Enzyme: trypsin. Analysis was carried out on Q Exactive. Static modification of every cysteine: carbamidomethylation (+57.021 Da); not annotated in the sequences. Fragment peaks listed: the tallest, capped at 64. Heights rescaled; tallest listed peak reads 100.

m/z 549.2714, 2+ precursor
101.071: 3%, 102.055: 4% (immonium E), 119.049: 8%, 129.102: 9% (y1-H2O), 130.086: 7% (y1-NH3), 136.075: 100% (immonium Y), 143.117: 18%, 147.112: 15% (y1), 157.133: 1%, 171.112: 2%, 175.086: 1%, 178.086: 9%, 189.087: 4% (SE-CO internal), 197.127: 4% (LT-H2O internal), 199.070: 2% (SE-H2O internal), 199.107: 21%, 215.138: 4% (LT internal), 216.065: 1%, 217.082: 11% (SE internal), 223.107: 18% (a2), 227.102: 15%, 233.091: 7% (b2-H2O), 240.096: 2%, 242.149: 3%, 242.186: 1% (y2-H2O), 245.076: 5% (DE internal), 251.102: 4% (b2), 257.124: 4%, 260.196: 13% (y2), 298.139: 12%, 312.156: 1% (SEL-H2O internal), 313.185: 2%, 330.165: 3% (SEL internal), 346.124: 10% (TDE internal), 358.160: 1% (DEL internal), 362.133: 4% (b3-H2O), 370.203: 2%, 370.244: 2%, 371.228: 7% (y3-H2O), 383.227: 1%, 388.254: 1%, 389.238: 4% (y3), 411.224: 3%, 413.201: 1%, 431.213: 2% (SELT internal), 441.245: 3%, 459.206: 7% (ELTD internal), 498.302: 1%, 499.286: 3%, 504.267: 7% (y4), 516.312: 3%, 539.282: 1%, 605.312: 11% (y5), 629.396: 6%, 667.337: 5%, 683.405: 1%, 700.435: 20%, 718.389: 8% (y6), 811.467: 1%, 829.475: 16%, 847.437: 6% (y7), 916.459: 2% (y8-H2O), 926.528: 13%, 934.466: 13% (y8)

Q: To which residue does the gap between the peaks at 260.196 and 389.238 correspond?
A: Between the peaks lies a gap of 129.042, matching glutamate (E), for which the residue mass is 129.043.

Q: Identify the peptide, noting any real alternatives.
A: YSELTDELK
Conf.: confident, 99%
Further peaks fit a co-eluting peptide: AVPEALQQIK, charge 2, m/z 548.82; its peaks: 171.112 (b2), 388.254 (y3), 516.312 (y4), 629.396 (y5), 700.435 (y6), 829.475 (y7), 926.528 (y8)